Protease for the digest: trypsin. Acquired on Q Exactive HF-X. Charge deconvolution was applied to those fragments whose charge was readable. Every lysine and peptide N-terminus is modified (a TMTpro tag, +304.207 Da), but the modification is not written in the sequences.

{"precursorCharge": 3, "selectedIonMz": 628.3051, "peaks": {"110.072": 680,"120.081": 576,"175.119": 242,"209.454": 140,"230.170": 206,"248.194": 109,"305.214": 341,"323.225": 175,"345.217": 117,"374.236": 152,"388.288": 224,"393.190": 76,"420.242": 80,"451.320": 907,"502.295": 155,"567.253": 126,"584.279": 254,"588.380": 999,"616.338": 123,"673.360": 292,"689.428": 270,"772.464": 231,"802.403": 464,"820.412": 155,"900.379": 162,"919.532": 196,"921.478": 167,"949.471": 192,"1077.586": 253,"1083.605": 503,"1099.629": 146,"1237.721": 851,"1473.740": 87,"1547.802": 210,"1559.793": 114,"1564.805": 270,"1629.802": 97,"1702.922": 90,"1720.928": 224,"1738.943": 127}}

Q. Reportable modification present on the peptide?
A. Yes. Mods: phosphorylation on S1 and oxidation on M7.

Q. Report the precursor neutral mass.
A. It is 1881.893 Da, since (m/z − 1.00728) × 3 gives that value.

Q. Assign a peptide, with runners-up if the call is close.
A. S[Phospho]QNGEFM[Oxidation]THK
Conf.: very strong, 99%

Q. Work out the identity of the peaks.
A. 588.380 is y2, 451.320 is y1, 110.072 is immonium H, 120.081 is immonium F, 802.403 is b5-H3PO4, 305.214 is whole tag, 673.360 is b4-H3PO4, 689.428 is y3, 772.464 is y4-CH4SO, 919.532 is y5-CH4SO, 949.471 is b6-H3PO4, 900.379 is b5, 502.295 is b2-H3PO4, 616.338 is b3-H3PO4, 345.217 is y3++

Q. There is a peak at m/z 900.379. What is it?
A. That's b5 at m/z 900.379, in other words the first 5 residues (SQNGE), charge 1+.